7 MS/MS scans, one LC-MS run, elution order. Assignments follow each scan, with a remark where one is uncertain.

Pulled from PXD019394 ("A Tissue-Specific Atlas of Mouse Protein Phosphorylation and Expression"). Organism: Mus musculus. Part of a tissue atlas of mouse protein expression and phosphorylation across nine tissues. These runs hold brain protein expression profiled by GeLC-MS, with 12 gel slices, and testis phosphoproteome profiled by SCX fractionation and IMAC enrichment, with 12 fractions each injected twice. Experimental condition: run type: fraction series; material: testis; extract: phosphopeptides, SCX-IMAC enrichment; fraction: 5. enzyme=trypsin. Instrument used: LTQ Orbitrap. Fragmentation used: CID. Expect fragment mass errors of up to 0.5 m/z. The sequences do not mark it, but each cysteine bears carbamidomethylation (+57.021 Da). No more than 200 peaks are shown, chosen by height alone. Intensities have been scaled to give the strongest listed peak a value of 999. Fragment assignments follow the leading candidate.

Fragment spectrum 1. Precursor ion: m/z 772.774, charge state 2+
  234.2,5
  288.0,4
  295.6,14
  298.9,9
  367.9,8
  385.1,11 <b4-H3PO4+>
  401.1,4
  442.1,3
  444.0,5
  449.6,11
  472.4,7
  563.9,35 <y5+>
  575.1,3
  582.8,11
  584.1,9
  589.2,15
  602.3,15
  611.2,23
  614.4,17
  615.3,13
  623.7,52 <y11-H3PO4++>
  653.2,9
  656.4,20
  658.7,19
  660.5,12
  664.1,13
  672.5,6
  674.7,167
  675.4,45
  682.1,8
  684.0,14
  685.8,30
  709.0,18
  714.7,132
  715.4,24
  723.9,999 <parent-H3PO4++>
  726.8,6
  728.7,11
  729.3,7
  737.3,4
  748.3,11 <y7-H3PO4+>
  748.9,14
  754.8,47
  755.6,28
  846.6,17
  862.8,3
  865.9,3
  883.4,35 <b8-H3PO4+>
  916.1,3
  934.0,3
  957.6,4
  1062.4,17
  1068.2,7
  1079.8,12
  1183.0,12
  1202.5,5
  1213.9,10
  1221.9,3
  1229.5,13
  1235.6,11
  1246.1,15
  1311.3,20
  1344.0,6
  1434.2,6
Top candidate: SLS[Phospho]DSES[Phospho]DDSKSK
Confidence: likely, 70%
Other contenders: SLS[Phospho]DS[Phospho]ESDDSKSK (unlikely, 10%); S[Phospho]LSDSES[Phospho]DDSKSK (unlikely, 10%)
The peaks do not settle the modification site.

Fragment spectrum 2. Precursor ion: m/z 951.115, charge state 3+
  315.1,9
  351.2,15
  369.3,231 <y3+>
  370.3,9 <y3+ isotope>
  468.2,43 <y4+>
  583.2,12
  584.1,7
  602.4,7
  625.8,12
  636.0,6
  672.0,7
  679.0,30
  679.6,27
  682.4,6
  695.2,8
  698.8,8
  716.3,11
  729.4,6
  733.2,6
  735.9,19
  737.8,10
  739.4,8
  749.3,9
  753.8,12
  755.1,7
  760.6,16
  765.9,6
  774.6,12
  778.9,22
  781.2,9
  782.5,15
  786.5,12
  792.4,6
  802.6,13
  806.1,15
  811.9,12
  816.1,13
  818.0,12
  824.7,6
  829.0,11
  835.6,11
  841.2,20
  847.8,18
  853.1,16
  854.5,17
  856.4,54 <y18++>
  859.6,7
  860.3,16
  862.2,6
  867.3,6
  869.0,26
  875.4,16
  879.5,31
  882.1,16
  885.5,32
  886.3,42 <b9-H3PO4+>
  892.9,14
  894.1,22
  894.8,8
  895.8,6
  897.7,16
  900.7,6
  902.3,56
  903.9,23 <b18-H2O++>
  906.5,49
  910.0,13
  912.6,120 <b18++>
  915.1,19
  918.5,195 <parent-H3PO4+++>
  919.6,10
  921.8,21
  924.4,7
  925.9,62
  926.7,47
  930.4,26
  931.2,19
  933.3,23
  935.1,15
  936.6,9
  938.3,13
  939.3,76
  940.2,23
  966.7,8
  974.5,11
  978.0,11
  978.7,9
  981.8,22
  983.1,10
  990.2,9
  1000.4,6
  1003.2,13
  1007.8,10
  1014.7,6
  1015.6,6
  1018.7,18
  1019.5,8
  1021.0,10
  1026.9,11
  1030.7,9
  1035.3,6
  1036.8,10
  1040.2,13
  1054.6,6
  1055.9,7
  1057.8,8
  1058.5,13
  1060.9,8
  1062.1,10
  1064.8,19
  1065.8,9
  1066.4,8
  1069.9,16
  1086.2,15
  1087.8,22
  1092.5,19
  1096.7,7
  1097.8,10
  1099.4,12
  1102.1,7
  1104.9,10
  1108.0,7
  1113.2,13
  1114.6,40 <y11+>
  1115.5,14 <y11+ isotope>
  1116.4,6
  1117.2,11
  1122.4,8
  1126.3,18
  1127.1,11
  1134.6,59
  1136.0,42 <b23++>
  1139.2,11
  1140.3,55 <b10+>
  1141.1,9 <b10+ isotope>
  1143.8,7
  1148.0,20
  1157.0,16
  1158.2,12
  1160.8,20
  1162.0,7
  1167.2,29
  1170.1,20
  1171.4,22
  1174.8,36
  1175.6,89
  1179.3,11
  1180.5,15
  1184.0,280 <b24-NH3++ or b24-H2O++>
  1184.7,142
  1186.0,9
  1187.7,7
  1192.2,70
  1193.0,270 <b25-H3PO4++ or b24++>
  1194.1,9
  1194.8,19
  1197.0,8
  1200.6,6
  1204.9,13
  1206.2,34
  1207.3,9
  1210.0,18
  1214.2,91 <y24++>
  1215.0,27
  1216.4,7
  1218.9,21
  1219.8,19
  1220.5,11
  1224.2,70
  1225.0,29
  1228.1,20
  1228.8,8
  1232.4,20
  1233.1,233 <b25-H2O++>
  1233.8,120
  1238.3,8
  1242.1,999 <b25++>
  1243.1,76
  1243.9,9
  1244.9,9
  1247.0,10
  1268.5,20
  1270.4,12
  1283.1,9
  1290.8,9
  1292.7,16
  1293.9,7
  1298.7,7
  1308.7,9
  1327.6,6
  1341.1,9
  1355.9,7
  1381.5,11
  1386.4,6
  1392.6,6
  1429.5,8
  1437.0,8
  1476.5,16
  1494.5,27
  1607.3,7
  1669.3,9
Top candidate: AVSS[Phospho]PPTS[Phospho]PRPGSAATISSSASNIVPPR
Confidence: likely, 65%
Other contenders: AVS[Phospho]SPPTS[Phospho]PRPGSAATISSSASNIVPPR (unlikely, 20%); AVSS[Phospho]PPT[Phospho]SPRPGSAATISSSASNIVPPR (unlikely, 5%)
The peaks do not settle the modification site.

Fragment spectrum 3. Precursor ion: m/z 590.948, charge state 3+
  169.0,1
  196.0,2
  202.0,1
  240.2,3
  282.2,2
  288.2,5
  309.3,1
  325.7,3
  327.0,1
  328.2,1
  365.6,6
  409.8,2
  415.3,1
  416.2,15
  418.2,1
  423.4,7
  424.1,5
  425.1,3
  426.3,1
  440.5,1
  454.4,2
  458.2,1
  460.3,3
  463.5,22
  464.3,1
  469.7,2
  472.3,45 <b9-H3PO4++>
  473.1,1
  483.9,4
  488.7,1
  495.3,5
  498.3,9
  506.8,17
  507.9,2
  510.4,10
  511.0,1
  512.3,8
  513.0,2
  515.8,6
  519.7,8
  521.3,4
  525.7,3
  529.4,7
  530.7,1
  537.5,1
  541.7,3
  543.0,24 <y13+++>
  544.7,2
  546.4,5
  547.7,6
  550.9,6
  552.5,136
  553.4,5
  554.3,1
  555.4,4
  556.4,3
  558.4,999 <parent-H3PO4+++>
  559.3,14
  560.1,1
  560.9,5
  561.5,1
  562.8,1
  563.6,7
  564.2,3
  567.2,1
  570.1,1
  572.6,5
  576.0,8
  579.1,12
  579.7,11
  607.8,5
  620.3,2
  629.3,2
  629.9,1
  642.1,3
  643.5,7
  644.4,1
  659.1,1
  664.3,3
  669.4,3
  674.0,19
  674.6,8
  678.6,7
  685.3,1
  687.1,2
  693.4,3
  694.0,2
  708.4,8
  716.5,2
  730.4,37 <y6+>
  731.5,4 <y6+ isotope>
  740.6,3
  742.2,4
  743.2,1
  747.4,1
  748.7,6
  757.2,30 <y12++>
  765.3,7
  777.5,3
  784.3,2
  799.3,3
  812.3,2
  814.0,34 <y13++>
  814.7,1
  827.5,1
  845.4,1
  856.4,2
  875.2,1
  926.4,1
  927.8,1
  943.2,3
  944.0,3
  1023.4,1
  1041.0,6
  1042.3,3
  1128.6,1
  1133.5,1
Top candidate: GSLS[Phospho]PRS[Phospho]PVSNLQLR
Confidence: probable, 85%
Other contenders: -
Residues whose order the peaks leave open: G1-S2, S4-V9, S10-R15

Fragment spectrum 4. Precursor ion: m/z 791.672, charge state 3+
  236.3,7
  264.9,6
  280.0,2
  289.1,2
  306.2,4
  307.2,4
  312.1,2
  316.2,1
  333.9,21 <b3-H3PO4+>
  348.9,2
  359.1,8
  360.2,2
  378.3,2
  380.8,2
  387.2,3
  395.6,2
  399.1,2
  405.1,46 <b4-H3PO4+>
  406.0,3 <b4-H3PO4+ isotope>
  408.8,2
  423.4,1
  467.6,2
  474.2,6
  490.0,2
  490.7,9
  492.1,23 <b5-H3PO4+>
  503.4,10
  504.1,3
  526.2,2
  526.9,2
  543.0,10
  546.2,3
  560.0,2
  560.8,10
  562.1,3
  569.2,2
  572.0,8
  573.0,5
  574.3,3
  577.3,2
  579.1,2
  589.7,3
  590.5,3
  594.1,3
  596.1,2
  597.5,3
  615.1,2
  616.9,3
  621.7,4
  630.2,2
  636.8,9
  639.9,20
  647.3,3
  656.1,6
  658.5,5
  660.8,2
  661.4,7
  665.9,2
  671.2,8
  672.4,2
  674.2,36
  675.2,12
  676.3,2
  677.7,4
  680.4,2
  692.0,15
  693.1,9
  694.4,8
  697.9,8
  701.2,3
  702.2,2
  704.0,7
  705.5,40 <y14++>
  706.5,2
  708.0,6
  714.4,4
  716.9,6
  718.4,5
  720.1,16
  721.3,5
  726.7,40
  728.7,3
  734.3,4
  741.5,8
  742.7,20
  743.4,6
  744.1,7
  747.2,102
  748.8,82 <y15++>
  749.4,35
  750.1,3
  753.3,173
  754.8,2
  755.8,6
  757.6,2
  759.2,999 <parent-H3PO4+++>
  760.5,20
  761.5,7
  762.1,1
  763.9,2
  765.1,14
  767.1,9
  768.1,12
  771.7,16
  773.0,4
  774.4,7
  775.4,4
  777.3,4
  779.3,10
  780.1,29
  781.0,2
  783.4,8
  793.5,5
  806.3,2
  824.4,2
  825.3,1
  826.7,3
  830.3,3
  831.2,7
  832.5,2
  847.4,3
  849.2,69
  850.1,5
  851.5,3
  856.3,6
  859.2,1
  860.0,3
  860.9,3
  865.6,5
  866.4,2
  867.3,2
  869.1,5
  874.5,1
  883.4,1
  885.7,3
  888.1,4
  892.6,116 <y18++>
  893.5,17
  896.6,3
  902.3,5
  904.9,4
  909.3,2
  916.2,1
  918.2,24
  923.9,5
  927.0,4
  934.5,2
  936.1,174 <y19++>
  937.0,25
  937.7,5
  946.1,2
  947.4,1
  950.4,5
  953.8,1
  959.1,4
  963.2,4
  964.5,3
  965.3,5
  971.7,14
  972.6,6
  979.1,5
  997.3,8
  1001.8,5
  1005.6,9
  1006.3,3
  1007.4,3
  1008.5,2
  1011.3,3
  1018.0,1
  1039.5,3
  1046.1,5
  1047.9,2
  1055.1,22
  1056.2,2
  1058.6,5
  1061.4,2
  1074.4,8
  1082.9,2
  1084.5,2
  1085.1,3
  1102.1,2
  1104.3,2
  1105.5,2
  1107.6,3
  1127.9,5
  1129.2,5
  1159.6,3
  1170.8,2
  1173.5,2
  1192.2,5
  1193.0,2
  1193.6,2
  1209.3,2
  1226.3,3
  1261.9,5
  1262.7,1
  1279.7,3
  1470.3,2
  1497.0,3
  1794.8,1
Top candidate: S[Phospho]PS[Phospho]ASSLSSMSSVASSVSSKPSR
Confidence: likely, 80%
Other contenders: S[Phospho]PSAS[Phospho]SLSSMSSVASSVSSKPSR (unlikely, 5%)
The peaks do not settle the modification site.

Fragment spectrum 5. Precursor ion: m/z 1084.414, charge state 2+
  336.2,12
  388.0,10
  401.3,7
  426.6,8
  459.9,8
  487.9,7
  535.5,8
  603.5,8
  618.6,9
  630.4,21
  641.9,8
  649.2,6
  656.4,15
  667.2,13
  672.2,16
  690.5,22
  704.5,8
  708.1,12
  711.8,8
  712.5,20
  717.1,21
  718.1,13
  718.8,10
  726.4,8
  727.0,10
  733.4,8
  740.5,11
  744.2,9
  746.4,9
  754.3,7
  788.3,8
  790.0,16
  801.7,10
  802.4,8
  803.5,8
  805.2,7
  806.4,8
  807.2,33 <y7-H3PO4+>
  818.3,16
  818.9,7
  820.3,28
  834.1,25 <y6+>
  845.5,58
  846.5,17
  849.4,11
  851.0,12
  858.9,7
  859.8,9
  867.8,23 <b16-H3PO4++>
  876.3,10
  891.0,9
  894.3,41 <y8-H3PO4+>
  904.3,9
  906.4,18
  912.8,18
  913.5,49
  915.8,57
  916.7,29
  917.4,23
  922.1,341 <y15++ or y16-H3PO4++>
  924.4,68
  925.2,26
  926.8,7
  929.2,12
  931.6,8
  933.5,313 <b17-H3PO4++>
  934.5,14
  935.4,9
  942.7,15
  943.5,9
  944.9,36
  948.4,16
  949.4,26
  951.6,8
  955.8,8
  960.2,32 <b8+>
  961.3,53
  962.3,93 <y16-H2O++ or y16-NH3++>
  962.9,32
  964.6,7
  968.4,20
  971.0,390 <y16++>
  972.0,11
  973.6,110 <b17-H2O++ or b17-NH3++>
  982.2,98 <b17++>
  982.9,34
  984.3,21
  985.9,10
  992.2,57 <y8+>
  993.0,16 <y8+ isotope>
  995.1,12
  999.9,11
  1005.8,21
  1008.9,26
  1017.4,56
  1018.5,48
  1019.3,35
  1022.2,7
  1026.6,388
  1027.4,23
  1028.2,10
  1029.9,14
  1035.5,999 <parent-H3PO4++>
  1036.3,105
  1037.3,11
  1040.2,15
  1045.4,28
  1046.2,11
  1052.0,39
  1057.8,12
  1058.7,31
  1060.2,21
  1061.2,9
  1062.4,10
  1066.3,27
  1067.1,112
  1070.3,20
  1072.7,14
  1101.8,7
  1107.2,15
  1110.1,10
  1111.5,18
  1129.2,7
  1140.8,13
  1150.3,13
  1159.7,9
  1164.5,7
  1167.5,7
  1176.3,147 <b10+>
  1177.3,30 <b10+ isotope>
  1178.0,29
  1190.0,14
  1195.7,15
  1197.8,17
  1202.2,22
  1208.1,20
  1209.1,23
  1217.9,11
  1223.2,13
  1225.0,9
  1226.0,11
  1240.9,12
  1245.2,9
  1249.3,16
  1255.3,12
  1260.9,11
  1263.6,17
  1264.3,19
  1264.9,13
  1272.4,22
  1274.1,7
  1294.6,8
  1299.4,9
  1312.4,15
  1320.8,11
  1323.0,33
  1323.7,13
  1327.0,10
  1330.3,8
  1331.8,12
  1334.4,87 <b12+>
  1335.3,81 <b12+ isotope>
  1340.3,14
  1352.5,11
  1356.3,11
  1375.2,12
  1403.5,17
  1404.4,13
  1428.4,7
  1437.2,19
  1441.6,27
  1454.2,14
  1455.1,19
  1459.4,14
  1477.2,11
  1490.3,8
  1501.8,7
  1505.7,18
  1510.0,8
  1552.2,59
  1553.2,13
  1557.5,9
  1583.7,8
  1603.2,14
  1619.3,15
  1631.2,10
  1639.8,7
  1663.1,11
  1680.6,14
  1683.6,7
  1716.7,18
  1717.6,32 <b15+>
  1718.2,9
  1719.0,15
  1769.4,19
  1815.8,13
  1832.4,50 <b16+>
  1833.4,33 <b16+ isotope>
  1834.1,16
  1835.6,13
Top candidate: LNPYKNDDTDSAS[Phospho]TDDMW
Confidence: likely, 80%
Other contenders: LNPYKNDDTDSAST[Phospho]DDMW (unlikely, 20%)
The peaks do not settle the modification site.

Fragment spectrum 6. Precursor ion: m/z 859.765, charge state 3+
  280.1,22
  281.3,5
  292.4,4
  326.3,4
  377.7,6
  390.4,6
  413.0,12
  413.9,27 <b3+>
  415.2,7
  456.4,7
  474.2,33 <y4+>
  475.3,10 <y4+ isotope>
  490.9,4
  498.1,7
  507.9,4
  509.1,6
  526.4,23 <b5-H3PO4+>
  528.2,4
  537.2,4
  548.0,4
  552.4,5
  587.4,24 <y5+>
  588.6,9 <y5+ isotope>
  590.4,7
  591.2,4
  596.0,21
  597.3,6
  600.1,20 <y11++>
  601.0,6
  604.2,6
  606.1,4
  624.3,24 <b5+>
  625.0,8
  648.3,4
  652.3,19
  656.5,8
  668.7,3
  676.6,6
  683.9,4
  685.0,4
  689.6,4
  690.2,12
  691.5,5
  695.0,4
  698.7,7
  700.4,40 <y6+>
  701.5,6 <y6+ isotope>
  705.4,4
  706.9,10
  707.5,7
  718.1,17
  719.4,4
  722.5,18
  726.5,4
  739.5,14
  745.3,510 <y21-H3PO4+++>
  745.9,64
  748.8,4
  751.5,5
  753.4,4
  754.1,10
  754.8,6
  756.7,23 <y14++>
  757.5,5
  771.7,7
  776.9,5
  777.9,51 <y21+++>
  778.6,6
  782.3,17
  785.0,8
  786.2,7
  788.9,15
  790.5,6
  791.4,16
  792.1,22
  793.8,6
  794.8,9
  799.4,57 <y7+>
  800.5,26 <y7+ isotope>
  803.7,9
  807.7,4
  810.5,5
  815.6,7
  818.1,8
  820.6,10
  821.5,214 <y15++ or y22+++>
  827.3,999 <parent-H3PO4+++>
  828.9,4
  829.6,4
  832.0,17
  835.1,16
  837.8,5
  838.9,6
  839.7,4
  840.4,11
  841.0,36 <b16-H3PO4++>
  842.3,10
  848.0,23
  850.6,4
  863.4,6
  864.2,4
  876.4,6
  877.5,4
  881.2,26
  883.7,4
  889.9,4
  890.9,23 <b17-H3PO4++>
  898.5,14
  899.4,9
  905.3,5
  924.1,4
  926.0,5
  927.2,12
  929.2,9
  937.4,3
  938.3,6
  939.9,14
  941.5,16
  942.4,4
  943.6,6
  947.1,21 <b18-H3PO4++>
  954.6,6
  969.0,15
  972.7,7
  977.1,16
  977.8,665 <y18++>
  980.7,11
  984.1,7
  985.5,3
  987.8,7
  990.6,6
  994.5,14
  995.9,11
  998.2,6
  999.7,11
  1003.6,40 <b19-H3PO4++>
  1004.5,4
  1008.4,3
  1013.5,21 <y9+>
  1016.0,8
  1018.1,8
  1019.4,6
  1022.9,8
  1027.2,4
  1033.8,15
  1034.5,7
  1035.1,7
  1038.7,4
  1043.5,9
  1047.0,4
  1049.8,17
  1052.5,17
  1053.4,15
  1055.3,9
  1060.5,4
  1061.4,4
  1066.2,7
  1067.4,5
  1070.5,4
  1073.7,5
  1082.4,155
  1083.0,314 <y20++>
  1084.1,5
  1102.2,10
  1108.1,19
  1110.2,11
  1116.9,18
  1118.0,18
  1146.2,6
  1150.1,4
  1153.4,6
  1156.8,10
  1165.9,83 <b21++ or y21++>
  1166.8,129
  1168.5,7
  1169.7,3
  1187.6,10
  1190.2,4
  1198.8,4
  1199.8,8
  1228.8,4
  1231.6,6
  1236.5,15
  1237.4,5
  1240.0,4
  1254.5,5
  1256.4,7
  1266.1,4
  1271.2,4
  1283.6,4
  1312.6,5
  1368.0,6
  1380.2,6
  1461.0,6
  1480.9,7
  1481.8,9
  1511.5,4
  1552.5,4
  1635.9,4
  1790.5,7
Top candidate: DMS[Phospho]PLPESEVTLGKDVVILPETK
Confidence: confident, 99%
Other contenders: -
Residues whose order the peaks leave open: D1-M2, P4-L5, P6-E9, V10-L12, G13-K14, D15-V16, P20-K23

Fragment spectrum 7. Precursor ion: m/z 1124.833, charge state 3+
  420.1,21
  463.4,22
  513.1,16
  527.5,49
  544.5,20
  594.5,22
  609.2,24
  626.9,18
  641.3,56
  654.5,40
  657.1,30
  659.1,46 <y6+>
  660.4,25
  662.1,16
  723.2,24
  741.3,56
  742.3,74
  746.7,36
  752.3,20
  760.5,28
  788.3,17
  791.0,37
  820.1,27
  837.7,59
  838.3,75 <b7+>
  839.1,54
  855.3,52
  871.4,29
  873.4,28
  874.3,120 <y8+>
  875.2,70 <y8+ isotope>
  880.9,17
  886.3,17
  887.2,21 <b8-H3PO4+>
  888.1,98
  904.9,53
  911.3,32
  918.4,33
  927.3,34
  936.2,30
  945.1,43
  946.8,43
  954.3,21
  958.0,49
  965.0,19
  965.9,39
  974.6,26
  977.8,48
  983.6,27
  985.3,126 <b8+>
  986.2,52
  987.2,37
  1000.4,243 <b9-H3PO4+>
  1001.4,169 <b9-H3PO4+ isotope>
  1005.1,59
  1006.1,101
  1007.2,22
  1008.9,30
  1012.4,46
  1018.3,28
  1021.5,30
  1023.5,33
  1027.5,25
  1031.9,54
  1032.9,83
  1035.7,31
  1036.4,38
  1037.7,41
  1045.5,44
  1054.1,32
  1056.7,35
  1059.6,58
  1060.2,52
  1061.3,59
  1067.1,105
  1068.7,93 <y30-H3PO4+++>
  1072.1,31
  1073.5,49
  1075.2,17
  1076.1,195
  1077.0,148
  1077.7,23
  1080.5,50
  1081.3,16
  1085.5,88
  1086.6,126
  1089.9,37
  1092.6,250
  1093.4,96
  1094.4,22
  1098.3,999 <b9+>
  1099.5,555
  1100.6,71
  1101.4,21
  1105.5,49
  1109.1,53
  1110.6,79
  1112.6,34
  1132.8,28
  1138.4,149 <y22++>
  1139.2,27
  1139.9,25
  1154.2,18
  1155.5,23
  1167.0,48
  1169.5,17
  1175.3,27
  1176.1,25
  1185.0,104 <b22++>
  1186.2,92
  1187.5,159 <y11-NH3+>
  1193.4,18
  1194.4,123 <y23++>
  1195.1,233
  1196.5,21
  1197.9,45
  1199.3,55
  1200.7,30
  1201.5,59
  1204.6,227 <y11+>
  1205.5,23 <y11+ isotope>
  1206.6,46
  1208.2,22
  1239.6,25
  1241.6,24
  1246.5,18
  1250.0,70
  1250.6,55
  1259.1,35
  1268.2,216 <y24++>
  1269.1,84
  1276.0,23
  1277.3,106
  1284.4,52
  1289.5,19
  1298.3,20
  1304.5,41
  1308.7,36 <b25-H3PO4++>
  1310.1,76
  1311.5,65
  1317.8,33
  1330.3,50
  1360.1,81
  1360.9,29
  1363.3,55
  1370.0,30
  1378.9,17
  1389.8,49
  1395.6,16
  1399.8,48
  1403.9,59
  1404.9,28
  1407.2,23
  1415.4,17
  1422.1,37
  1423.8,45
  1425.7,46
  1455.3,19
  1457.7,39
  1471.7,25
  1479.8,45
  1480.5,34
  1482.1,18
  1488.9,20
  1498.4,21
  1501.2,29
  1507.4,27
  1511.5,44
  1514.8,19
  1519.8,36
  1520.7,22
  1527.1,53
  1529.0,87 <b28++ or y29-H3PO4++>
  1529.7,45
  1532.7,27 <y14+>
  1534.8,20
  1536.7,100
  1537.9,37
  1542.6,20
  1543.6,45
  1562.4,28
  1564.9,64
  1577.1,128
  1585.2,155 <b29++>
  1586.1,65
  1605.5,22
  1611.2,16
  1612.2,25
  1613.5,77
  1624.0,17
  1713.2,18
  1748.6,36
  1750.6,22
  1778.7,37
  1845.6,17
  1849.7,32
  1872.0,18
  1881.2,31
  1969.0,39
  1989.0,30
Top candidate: AFS[Phospho]HDSIFIPDGGAESEQTVQAMSQDNILGK
Confidence: likely, 70%
Other contenders: AFSHDS[Phospho]IFIPDGGAESEQTVQAMSQDNILGK (unlikely, 20%)
The peaks do not settle the modification site.